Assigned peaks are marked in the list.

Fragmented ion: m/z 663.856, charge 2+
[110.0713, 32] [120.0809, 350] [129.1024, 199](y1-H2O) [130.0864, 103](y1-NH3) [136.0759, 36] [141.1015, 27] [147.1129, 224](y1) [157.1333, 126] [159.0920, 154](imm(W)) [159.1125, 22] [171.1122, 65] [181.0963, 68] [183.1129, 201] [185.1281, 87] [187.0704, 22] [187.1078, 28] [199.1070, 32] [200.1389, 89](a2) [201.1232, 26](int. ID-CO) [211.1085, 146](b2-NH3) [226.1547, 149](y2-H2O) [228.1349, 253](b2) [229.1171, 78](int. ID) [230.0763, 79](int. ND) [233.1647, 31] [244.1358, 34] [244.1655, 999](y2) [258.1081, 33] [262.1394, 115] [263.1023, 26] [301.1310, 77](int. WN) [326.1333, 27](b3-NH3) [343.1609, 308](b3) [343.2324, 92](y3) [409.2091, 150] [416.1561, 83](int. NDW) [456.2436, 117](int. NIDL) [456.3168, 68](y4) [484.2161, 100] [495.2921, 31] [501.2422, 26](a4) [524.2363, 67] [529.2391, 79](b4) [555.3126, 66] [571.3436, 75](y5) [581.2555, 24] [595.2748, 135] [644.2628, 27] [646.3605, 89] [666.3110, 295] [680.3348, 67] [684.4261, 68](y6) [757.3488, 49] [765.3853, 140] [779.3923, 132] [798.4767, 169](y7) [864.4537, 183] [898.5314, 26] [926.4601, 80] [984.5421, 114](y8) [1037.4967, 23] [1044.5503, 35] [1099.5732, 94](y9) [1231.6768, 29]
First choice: LNDWNIDLVPK 0.99
Modifications: none | Calculated mass: 1325.6980 Da | Intensity explained: 56% | Bonds covered: 9 of 10 | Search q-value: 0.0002 | From protein: Rab GDP dissociation inhibitor (BJF96_g142, A0A2J8CHB7) | Position in protein: 74-84 | Protein's organism: Verticillium dahliae | Order not shown by the fragments: L1-N2

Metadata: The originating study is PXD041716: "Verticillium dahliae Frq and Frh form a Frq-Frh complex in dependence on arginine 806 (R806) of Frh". Sample source (organism): Verticillium dahliae JR2. Sample details: strain: JR2; material: mycelium; medium: simulated xylem medium; time: 2 days; extract: GFP pull-down eluate. Digestion: trypsin. What were the spectra measured on? Q Exactive HF. The peak lists were processed by MaxQuant, which moves fragments of known charge to their 1+ m/z.